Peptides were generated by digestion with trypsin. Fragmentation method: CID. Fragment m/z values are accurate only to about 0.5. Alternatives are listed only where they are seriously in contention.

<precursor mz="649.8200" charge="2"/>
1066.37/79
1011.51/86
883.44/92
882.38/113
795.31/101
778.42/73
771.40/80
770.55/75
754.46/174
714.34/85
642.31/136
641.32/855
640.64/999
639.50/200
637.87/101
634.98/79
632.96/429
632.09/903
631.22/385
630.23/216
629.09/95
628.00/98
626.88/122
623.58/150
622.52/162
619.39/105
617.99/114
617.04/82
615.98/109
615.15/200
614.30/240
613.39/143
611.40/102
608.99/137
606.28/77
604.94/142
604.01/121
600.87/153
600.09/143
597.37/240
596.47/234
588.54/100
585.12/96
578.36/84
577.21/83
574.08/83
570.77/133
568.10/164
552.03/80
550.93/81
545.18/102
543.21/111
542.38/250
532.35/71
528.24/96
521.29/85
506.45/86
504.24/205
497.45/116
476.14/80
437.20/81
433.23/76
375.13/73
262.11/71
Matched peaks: 262.11 is y2 +SR, 375.13 is y3 +L, 504.24 is y4 +E, 641.32 is y5 +H, 754.46 is y6 +L, 882.38 is y7 +Q, 1011.51 is y8 +E, 506.45 is y8++, 570.77 is y9++ +E, 614.30 is y10++ +S, 545.18 is b5, 795.31 is b7 +LH, 528.24 is b5-NH3, 778.42 is b7-NH3, 640.64 is prec-H2O++, 642.31 is y5 isotope
Interpretation: ASEEQLHELSR (confidence 99%)
Calculated mass: 1297.6262 Da | Mass error: -0.6 ppm | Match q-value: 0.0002 | Observed mass: 1297.625 Da